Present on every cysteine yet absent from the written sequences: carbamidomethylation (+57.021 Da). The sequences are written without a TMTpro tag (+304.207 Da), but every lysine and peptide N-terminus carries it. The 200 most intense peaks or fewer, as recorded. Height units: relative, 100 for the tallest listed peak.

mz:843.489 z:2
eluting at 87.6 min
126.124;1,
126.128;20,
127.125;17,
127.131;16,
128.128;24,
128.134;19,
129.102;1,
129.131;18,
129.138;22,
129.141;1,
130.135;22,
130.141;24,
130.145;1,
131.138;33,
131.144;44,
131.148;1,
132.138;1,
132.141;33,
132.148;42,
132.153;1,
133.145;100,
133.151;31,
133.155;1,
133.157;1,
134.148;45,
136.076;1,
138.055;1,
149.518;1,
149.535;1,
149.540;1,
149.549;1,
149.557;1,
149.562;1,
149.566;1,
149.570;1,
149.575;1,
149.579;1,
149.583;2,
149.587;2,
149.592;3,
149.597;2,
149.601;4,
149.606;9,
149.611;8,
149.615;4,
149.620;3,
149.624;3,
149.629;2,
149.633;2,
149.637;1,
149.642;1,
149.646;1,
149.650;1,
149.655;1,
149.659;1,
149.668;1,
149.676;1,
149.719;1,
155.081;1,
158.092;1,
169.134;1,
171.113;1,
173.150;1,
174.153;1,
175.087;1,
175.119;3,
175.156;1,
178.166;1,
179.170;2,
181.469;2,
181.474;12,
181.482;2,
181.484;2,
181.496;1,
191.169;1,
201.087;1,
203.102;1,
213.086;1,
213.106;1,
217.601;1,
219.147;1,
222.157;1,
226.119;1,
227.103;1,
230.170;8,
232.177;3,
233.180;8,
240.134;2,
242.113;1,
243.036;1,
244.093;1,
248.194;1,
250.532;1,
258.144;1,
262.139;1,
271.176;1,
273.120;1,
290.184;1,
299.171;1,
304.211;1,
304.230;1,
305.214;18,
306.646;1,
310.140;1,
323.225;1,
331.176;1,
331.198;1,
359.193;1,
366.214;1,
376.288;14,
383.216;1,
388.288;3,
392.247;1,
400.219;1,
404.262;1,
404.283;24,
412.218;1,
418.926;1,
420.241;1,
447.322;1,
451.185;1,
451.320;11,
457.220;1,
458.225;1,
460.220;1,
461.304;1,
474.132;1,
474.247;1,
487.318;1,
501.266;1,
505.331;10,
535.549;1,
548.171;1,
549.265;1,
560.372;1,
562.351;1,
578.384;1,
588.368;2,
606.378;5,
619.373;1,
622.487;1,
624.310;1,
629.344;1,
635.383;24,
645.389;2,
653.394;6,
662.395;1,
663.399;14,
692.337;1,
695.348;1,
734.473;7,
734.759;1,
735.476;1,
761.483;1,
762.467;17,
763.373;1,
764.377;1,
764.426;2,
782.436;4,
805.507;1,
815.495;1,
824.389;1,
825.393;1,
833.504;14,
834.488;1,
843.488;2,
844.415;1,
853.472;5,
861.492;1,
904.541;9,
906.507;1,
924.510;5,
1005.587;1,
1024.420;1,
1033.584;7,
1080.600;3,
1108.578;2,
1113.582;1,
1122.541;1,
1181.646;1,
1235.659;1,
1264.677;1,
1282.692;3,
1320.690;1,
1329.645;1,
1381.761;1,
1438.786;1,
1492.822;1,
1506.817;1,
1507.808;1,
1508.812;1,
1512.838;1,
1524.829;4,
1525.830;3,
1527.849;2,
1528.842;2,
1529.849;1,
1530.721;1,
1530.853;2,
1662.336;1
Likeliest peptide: VTTGVAAEW[Oxidation]K
Estimated confidence: 90%
Close rivals: nothing close
Modified residues: oxidation on W9
Molecular formula: C64[13C]14H126N14[15N]4O22
Calculated mass: 1684.9645 Da
Matched intensity: 80%
Backbone bonds with an ion: 9 of 9
From protein: NADH-ubiquinone oxidoreductase 75 kDa subunit, mitochondrial (Ndufs1, Q91VD9)
Organism: Mus musculus
Peak identities:
| m/z | ion |
|---|---|
| 133.145 | reporter ion |
| 134.148 | reporter ion |
| 131.144 | reporter ion |
| 132.148 | reporter ion |
| 131.138 | reporter ion |
| 132.141 | reporter ion |
| 133.151 | reporter ion |
| 128.128 | reporter ion |
| 404.283 | b1 |
| 635.383 | y2-H2O |
| 130.141 | reporter ion |
| 130.135 | reporter ion |
| 129.138 | reporter ion |
| 126.128 | reporter ion |
| 128.134 | reporter ion |
| 305.214 | tag ion |
| 129.131 | reporter ion |
| 127.125 | reporter ion |
| 762.467 | b5 |
| 127.131 | reporter ion |
| 663.399 | b4 |
| 833.504 | b6 |
| 376.288 | a1 |
| 451.320 | y1 |
| 505.331 | b2 |
| 904.541 | b7 |
| 1033.584 | b8 |
| 734.473 | a5 |
| 653.394 | y2 |
| 853.472 | y4 |
| 924.510 | y5 |
| 606.378 | b3 |
| 782.436 | y3 |
| 1282.692 | y9 |
| 1080.600 | y7 |
| 764.426 | y3-H2O |
| 240.134 | int. TGV-H2O |
| 843.488 | precursor 2+ |
| 588.368 | b3-H2O |
| 645.389 | b4-H2O |
| 1181.646 | y8 |
| 1005.587 | a8 |
| 1264.677 | y9-H2O |
| 258.144 | int. TGV |
| 129.141 | reporter ion |
| 805.507 | a6 |
| 126.124 | reporter ion |
| 578.384 | a3 |
| 359.193 | int. TTGV |
| 834.488 | precursor-H2O 2+ |
| 487.318 | b2-H2O |
| 171.113 | int. VA |
| 299.171 | int. GVAA |
| 130.145 | reporter ion |
| 1235.659 | b9 |
| 815.495 | b6-H2O |
| 906.507 | y5-H2O |
| 203.102 | int. TT |
| 735.476 | a5 iso1 |
| 131.148 | reporter ion |
| 201.087 | int. AE |
| 133.157 | reporter ion |
| 132.153 | reporter ion |
| 133.155 | reporter ion |
| 132.138 | reporter ion |

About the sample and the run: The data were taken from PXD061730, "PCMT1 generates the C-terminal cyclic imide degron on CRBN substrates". Species listed for the study: Homo sapiens and Mus musculus. Sample conditions: run type: fraction series; material: hippocampus; tmt channels: wild type and Crbn knockout mice (4 each); fraction: 14. Proteolysis: trypsin. The instrument was Orbitrap Eclipse, and the fragmentation method was HCD.